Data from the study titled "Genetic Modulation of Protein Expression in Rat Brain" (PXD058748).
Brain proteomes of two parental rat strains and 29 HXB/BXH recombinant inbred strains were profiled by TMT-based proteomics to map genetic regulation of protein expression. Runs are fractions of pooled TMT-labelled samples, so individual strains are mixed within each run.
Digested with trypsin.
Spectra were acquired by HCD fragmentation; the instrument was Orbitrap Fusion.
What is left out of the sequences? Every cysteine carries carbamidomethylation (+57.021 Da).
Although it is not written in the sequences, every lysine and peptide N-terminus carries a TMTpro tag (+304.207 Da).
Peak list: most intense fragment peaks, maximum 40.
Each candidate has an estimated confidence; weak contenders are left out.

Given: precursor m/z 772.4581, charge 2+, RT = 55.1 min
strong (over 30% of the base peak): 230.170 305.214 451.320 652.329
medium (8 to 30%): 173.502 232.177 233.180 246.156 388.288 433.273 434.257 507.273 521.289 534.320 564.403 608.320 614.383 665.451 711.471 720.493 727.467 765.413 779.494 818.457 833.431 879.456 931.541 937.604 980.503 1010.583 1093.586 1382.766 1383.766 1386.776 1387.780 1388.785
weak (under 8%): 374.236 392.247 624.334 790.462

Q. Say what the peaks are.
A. tag ion (305.214), b1 (434.257), y1 (451.320), b2 (521.289), y2 (564.403), a3 (624.334), b3 (652.329), y3 (665.451), b4 (765.413), y4 (779.494), b5 (879.456), b6 (980.503), b7 (1093.586)

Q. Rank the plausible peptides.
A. ESMINTIK - highly likely, 90%